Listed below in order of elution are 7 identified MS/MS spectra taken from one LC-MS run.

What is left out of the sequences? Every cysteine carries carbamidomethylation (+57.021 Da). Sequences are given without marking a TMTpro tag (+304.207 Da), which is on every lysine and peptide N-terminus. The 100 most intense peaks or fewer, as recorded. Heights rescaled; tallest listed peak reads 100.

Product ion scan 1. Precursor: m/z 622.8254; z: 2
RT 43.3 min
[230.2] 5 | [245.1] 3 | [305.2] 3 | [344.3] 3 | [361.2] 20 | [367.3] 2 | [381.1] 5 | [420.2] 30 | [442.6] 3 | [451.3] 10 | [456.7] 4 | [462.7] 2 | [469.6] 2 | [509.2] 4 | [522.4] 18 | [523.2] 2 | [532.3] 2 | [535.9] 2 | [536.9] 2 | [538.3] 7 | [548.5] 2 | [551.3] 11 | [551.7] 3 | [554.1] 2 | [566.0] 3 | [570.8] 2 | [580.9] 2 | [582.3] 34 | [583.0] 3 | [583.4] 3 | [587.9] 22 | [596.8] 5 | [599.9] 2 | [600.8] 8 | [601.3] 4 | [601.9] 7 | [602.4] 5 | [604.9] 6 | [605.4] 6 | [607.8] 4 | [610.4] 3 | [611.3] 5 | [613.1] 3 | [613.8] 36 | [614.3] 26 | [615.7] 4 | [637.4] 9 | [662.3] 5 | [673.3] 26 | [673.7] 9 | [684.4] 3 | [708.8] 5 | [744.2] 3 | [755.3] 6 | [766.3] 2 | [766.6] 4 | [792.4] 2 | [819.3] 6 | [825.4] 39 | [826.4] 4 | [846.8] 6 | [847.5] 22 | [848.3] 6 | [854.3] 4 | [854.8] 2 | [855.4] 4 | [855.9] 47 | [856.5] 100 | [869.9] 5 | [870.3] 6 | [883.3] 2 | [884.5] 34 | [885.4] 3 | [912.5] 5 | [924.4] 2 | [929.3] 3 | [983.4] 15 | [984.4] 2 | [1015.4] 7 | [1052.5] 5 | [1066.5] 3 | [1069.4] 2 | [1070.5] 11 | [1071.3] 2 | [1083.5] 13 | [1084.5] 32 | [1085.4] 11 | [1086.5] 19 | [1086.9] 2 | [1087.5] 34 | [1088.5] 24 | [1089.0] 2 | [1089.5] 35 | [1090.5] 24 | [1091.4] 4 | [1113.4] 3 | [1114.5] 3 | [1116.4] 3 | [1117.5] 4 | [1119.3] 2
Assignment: DYTAEVSR 99%
Fragment assignments: y2-NH3 245.1; y3 361.2; b1 420.2; precursor-H2O^2 613.8; y6 662.3; b3 684.4; y7 825.4; y7 13C 826.4; b5 884.5; b5 13C 885.4; b6 983.4; b6 13C 984.4; b7-H2O 1052.5; b7 1070.5; b7 13C 1071.3

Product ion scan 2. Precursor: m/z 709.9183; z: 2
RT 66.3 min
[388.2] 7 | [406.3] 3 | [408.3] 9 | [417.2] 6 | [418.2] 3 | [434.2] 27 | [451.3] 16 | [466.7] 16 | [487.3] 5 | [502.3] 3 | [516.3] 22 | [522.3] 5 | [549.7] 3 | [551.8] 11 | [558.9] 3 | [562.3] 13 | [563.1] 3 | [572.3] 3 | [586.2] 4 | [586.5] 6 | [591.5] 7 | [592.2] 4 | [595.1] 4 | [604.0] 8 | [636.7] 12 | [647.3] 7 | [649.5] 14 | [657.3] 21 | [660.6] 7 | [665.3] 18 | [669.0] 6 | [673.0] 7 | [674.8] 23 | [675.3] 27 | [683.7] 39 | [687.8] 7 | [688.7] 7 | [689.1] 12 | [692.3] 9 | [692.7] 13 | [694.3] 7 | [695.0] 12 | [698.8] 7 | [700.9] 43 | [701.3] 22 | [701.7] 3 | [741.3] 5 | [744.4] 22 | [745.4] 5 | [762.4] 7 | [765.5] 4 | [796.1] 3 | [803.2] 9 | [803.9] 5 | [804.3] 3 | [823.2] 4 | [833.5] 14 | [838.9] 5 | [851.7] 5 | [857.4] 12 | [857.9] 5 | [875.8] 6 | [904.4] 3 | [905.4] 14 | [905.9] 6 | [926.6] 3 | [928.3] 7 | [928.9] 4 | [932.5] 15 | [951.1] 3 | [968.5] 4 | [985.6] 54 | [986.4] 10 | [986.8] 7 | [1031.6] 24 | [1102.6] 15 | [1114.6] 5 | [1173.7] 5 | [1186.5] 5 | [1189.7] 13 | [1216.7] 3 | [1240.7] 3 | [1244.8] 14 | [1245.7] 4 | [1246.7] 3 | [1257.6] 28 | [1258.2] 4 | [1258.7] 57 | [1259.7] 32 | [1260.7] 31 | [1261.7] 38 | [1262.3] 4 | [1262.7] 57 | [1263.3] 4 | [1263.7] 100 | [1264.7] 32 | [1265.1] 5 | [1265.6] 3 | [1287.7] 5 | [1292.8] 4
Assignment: EQLSAVVAAAR 99%
Fragment assignments: y4 388.2; a1 406.3; b1 434.2; y5 487.3; b2 562.3; b2 13C 563.1; a3 647.3; y7 or b3-H2O 657.3; b3 675.3; precursor-H2O^2 700.9; y8 or b4-H2O 744.4; b4 762.4; b5 833.5; y9 857.4; b6 932.5; y10-NH3 968.5; y10 985.6; b7 1031.6; b8 1102.6; b9 1173.7; a10 1216.7; b10 1244.8; b10 13C 1245.7

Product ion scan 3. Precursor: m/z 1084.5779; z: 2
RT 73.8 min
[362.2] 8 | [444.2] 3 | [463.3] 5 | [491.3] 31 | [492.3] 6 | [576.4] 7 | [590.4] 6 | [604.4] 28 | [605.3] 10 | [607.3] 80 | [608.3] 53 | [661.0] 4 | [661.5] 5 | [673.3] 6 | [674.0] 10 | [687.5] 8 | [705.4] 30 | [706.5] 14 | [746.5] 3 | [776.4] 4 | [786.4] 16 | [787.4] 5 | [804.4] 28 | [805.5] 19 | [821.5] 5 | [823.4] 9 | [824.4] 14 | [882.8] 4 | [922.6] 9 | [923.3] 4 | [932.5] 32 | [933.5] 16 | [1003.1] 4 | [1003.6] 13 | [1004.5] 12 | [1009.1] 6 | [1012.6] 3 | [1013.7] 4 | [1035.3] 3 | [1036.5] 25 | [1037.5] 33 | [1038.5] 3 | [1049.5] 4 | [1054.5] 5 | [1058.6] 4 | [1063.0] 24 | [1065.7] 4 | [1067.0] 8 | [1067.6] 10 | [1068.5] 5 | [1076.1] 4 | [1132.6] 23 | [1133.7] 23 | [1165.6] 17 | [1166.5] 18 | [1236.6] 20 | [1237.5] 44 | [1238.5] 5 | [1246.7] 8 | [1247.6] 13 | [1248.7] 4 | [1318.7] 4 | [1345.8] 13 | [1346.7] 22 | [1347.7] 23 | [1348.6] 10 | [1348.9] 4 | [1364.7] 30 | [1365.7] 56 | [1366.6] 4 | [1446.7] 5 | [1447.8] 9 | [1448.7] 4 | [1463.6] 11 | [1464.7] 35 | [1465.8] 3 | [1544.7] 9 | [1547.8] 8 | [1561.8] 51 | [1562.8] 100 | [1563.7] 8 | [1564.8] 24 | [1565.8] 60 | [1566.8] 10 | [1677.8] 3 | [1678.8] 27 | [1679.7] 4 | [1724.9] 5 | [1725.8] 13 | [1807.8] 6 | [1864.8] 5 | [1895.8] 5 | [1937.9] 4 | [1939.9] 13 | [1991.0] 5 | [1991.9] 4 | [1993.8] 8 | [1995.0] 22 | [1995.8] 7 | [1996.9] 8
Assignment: GEITVQAENVTDYGIVR 99%
Fragment assignments: b1 362.2; y4 444.2; a2 463.3; b2 491.3; b2 13C 492.3; a3 576.4; y5-NH3 590.4; b3 604.4; b3 13C 605.3; y5 607.3; y12-H2O^2 674.0; b4-H2O 687.5; b4 705.4; b4 13C 706.5; a5 776.4; b5-H2O 786.4; b5-H2O 13C 787.4; b5 804.4; y7 823.4; y8 922.6; b6 932.5; b6 13C 933.5; b7 1003.6; y9 1036.5; b8 1132.6; y10 1165.6; y11 1236.6; b9 1246.7; b10 1345.8; y12-H2O 1346.7; y12-NH3 1347.7; y12-NH3 13C 1348.6; y12 1364.7; y13 1463.6; b12-NH3 1544.7; y14-NH3 1547.8; b12 1561.8; y14 1564.8; y15 1677.8; b13 1724.9

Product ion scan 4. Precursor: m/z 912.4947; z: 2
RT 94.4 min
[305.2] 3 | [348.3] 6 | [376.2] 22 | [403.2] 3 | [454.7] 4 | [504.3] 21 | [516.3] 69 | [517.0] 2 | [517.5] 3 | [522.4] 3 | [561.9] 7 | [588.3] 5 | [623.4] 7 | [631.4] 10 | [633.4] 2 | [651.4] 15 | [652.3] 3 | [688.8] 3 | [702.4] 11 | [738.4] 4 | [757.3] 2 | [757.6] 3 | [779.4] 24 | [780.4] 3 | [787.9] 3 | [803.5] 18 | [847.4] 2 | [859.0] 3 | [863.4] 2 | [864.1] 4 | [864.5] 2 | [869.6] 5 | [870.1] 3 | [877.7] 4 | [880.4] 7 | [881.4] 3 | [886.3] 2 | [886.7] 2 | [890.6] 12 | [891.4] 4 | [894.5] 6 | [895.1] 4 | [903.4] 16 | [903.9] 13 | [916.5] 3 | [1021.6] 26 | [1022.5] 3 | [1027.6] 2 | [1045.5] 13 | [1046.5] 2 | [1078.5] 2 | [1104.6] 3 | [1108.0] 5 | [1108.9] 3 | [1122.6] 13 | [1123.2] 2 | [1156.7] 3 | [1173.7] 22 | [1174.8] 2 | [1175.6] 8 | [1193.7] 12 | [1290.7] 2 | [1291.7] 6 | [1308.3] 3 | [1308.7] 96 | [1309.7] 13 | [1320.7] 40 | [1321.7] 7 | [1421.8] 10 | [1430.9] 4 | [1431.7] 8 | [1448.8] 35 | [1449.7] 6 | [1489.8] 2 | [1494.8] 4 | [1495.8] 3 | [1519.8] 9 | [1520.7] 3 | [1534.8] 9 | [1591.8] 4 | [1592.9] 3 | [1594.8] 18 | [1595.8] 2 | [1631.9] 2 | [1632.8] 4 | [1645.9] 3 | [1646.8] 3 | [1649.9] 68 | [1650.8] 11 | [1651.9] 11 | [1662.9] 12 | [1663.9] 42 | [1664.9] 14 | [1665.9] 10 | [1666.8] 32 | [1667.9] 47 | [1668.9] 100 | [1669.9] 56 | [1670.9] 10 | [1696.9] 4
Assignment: AQFQELTADLLDR 99%
Fragment assignments: a1 348.3; b1 376.2; y3 403.2; b2 504.3; y4 516.3; a3 623.4; y5 631.4; b3-H2O 633.4; b3 651.4; b3 13C 652.3; y6 702.4; b4 779.4; b4 13C 780.4; y7 803.5; a5 880.4; b5-H2O 890.6; precursor-H2O^2 903.4; y8 916.5; b6 1021.6; b6 13C 1022.5; y9-H2O 1027.6; y9 1045.5; y9 13C 1046.5; b7-H2O 1104.6; b7 1122.6; y10-NH3 1156.7; y10 1173.7; y10 13C 1174.8; b8-H2O 1175.6; b8 1193.7; b9-H2O 1290.7; b9-NH3 1291.7; b9 1308.7; b9 13C 1309.7; y11 1320.7; y11 13C 1321.7; b10 1421.8; y12-NH3 1431.7; y12 1448.8; y12 13C 1449.7; b11 1534.8; b12-H2O 1631.9; b12 1649.9; b12 13C 1650.8

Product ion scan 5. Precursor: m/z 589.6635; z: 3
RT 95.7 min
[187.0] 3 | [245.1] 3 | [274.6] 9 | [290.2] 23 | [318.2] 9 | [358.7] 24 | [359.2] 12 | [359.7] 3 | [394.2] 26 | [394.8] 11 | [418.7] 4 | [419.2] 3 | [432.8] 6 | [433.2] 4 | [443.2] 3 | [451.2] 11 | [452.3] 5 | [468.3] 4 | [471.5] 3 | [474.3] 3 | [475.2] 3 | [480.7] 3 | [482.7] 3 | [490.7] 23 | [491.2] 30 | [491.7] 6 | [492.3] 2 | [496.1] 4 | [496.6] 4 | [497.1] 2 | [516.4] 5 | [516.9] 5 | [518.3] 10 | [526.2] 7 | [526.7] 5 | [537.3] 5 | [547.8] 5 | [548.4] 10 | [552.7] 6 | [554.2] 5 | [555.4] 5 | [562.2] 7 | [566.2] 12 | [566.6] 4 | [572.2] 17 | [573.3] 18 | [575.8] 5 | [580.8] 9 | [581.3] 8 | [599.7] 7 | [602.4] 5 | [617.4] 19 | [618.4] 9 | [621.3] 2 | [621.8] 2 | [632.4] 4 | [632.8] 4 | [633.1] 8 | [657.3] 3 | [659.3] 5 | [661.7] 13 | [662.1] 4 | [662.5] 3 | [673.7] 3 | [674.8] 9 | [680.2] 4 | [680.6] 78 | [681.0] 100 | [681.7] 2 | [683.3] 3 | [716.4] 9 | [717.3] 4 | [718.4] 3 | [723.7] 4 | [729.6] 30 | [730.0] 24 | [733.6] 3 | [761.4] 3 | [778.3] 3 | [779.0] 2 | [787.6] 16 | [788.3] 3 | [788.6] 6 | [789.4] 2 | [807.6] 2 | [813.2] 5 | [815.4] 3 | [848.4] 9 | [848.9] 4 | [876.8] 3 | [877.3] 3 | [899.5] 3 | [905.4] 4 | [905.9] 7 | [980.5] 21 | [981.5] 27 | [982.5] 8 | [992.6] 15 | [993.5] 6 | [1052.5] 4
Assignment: GVGVVAPFDFALDR 90%
Fragment assignments: y2 290.2; b5^2 358.7; b6^2 394.2; y4 474.3; y8^2 491.2; b3 518.3; y9^2 526.2; y10^2 575.8; b4 617.4; b4 13C 618.4; b5 716.4; b5 13C 717.3; b6 787.6; y8 980.5

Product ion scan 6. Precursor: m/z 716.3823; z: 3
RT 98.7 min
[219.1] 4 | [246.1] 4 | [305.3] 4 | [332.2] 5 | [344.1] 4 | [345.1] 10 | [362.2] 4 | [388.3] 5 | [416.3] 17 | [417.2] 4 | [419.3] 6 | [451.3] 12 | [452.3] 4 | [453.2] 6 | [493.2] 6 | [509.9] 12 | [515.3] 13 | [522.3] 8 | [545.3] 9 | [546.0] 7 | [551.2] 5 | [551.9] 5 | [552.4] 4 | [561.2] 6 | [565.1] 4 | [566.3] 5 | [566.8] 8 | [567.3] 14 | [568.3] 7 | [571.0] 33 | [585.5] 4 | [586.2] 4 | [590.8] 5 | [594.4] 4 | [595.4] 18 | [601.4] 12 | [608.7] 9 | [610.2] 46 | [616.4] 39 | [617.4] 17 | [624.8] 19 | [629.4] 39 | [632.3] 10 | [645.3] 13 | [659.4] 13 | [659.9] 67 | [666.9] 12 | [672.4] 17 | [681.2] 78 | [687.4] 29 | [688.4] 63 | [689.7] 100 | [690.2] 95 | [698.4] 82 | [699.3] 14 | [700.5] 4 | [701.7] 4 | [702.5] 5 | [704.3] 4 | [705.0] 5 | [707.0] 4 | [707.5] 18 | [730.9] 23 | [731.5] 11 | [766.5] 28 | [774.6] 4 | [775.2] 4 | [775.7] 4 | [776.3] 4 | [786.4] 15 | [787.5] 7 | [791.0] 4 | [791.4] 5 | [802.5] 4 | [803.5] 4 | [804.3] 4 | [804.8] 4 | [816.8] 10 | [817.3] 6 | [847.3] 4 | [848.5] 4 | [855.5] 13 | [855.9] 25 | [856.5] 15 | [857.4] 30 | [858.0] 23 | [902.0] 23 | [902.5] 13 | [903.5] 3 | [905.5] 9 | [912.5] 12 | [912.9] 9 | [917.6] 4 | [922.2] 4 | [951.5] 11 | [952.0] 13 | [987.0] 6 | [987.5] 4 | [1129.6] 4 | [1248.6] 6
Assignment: GMPDAELDDLVATVAVAR 90%
Fragment assignments: y2 246.1; y3 345.1; b1 362.2; y4 416.3; y4 13C 417.2; b2 493.2; y5 515.3; y6 616.4; y6 13C 617.4; b9^2 624.8; b10-H2O^2 672.4; b10^2 681.2; y7 687.4; b11^2 730.9; b12^2 766.5; b5 776.3; y8 786.4; y8 13C 787.5; b13^2 816.8; b14-H2O^2 857.4; b15^2 902.0; b6 905.5; b16^2 951.5; b17^2 987.0; y11 1129.6; b9 1248.6

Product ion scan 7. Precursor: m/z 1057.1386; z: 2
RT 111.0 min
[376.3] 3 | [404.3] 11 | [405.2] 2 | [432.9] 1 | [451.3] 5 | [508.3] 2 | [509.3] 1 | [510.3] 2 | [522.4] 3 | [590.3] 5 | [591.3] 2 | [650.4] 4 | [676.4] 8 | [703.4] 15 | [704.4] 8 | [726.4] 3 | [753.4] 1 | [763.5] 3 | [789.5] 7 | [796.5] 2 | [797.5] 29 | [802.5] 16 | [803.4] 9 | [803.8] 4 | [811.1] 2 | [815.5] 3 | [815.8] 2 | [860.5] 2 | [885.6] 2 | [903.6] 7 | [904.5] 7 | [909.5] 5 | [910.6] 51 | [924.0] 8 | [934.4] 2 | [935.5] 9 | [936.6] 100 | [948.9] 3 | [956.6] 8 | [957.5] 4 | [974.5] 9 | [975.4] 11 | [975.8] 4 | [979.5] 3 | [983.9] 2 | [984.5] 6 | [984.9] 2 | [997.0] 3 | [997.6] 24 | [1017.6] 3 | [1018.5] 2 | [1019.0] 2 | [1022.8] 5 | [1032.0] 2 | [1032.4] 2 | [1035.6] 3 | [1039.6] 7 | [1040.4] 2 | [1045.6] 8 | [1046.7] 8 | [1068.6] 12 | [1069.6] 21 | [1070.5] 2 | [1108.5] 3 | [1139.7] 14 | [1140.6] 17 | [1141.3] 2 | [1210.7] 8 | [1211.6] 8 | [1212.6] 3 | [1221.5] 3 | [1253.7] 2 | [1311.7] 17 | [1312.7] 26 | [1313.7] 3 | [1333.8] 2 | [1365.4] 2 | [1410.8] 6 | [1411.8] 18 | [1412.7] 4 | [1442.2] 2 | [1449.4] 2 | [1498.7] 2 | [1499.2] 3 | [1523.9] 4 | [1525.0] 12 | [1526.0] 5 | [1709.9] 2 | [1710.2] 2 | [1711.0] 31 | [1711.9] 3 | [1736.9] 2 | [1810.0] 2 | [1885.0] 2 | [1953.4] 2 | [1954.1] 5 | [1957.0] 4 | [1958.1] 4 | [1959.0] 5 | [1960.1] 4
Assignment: VWLVTAAPVEIATVIAR 90%
Fragment assignments: a1 376.3; b1 404.3; b1 13C 405.2; b2 590.3; b2 13C 591.3; b3 703.4; b3 13C 704.4; y7-NH3 726.4; b4 802.5; b4 13C 803.4; b5 903.6; b6-H2O 956.6; b6 974.5; a7 1017.6; b7 1045.6; y10 1068.6; y11 1139.7; y12 1210.7; y13 1311.7; y14 1410.8; y15 1523.9

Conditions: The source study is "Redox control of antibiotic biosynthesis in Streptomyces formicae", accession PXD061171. Taxon: Streptomyces formicae. The study examines how the formicamycin biosynthetic gene cluster in Streptomyces formicae is regulated by its pathway-specific regulators, including the redox-sensitive MarR-family repressor ForJ. Whole-cell proteomics compared wild type with a forJ deletion mutant grown on solid medium, using TMT16plex multiplexing with high-pH reversed-phase fractionation. The protease here was trypsin. Fragment spectra were generated by CID and measured on Orbitrap Eclipse. MS2 resolution: low (0.5 m/z tolerance).